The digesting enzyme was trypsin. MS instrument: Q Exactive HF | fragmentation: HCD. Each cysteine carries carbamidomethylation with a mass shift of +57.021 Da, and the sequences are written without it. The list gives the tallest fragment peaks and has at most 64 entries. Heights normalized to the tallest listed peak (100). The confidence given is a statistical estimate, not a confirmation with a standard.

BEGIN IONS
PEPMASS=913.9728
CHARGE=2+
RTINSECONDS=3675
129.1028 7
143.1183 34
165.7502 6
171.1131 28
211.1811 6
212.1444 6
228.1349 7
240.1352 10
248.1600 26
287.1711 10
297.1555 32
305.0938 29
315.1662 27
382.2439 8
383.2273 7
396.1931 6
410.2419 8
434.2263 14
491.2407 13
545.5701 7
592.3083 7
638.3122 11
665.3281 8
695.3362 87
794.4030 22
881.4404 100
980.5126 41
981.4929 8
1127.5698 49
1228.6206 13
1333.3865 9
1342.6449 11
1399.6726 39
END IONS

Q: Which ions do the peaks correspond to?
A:
129.10,y1-H2O
143.12,a2
171.11,b2
228.13,b3
248.16,y2
287.17,a4
297.16,b4-H2O
315.17,b4
410.24,b5-H2O
434.23,y4
491.24,y5
638.31,y6
695.34,y7
794.40,y8
881.44,y9
980.51,y10
1127.57,y11
1228.62,y12
1342.64,y13
1399.67,y14

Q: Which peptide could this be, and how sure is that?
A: GLGSLGNTFVSVGFGGETK
Probability: 99%
Lower-ranked matches: n/a

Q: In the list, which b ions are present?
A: b2, b3 and b4.